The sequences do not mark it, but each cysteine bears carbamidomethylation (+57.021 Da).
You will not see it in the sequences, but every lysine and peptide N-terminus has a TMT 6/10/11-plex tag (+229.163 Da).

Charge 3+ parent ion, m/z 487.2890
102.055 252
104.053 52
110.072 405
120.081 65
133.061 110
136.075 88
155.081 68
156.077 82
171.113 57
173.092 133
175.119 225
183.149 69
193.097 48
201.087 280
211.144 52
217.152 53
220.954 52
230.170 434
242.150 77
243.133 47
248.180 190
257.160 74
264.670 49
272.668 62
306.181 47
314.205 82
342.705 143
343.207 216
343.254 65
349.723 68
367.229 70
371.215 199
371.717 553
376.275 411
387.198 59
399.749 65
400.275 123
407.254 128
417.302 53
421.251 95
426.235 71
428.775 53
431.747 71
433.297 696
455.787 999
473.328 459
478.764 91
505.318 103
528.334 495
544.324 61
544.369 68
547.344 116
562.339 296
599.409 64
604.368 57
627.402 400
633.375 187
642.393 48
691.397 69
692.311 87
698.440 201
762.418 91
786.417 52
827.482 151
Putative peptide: LGQVAEAEGK, almost certain
PTMs: only the fixed ones
Chemical formula: C58[13C]8H112N14[15N]2O20
Calculated mass: 1458.8448 Da
Matched intensity: 39%
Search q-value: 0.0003
Residues whose order the peaks leave open: none
Annotation:
102.055 252 immonium E
104.053 52 unassigned
110.072 405 unassigned
120.081 65 unassigned
133.061 110 unassigned
136.075 88 unassigned
155.081 68 unassigned
156.077 82 unassigned
171.113 57 unassigned
173.092 133 unassigned
175.119 225 unassigned
183.149 69 unassigned
193.097 48 unassigned
201.087 280 unassigned
211.144 52 unassigned
217.152 53 y2 2+
220.954 52 unassigned
230.170 434 tag ion
242.150 77 unassigned
243.133 47 unassigned
248.180 190 unassigned
257.160 74 unassigned
264.670 49 unassigned
272.668 62 y3-H2O 2+
306.181 47 unassigned
314.205 82 unassigned
342.705 143 unassigned
343.207 216 unassigned
343.254 65 b1
349.723 68 unassigned
367.229 70 unassigned
371.215 199 unassigned
371.717 553 unassigned
376.275 411 y1
387.198 59 unassigned
399.749 65 unassigned
400.275 123 b2
407.254 128 unassigned
417.302 53 unassigned
421.251 95 unassigned
426.235 71 unassigned
428.775 53 unassigned
431.747 71 unassigned
433.297 696 y2
455.787 999 unassigned
473.328 459 unassigned
478.764 91 unassigned
505.318 103 unassigned
528.334 495 b3
544.324 61 y3-H2O
544.369 68 unassigned
547.344 116 unassigned
562.339 296 y3
599.409 64 a4
604.368 57 unassigned
627.402 400 b4
633.375 187 y4
642.393 48 unassigned
691.397 69 unassigned
692.311 87 unassigned
698.440 201 b5
762.418 91 y5
786.417 52 unassigned
827.482 151 b6

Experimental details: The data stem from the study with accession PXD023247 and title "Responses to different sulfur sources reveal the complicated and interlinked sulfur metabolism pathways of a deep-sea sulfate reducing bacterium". The analysed material came from Oceanidesulfovibrio marinus. Proteolysis: trypsin. The mass spectrometer used was Q Exactive Plus, with HCD as the fragmentation method.